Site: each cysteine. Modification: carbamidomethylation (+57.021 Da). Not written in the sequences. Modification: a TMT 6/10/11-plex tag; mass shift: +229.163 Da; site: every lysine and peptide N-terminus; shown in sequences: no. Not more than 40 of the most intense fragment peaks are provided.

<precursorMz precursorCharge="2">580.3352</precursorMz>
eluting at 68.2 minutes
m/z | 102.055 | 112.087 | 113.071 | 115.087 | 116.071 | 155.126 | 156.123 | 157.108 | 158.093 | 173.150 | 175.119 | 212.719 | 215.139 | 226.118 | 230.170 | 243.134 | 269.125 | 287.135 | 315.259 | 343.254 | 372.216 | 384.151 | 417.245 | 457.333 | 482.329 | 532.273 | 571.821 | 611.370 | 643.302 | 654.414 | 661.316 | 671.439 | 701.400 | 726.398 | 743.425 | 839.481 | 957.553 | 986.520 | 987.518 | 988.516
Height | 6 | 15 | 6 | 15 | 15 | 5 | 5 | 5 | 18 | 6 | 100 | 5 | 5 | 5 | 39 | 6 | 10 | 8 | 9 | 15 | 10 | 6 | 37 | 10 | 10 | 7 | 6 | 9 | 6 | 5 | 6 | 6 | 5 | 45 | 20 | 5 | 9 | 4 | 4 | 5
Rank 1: LREDLER
Confidence: confident, 99%
Elemental formula: C46[13C]4H87N14[15N]O16
Monoisotopic mass: 1158.6560 Da
Mass error: -0.1 ppm
Intensity explained: 75%
Neutral mass: 1158.656 Da
Marked peaks: 175.119 is y1 +R | 417.245 is y3 +LE | 532.273 is y4 +D | 661.316 is y5 +E | 343.254 is b1 +L | 743.425 is b4 +RED | 372.216 is b4++ | 157.108 is y1-H2O | 158.093 is y1-NH3 | 287.135 is y2-NH3 | 643.302 is y5-H2O | 482.329 is b2-NH3 | 611.370 is b3-NH3 | 726.398 is b4-NH3 | 839.481 is b5-NH3 | 315.259 is a1 | 571.821 is p-NH3++ | 215.139 is int(LE-CO) | 243.134 is int(LE) | 102.055 is immonium E | 112.087 is immonium R-NH3 | 230.170 is cleaved tag

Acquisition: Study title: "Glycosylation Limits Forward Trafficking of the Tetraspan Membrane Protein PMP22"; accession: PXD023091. The analysed material came from Homo sapiens. The digesting enzyme was trypsin. Fragmentation was carried out by HCD.